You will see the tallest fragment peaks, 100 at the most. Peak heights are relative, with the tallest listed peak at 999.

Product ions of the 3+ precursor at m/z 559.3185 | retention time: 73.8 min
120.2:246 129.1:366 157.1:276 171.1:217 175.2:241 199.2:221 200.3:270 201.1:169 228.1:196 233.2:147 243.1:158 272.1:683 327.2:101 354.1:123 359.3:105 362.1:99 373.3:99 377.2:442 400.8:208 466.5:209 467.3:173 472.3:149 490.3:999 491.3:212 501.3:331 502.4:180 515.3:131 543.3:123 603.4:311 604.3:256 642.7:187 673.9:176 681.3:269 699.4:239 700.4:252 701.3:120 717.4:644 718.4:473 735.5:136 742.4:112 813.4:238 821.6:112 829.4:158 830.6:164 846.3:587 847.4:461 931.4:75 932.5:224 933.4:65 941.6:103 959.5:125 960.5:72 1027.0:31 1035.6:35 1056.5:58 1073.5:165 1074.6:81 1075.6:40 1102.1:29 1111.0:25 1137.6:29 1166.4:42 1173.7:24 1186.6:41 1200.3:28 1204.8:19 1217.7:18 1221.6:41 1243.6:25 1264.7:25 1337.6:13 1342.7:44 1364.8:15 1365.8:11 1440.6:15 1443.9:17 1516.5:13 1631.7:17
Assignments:
y1: 175.2
y3: 377.2
y4: 490.3
y5: 603.4
y6: 717.4
y7: 830.6
b5: 501.3
b7: 699.4
b8: 846.3
b9: 959.5
b10: 1073.5
b11: 1186.6
y1-H2O: 157.1
y4-H2O: 472.3
y6-NH3: 700.4
y7-NH3: 813.4
b7-H2O: 681.3
b8-NH3: 829.4
b9-H2O: 941.6
b10-NH3: 1056.5
b14-H2O^2+: 742.4
y6^2+ or y3-H2O: 359.3
imm. F: 120.2
y4 13C: 491.3
y6-NH3 13C: 701.3
b9 13C: 960.5
b10 13C: 1074.6
Rank 1: KGTDVPTFINILTTR
Match probability: 99%
Other contenders: none
Mods: none; Formula: C75H126N20O23; Intensity explained: 51%; Backbone bonds with an ion: 8 of 14; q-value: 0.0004; Neutral mass: 1674.934 Da

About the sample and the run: organism=Xenopus laevis. Digestion protease: trypsin. Acquisition: HCD on Orbitrap Fusion. Fragment masses are of low resolution, good to about 0.5 m/z.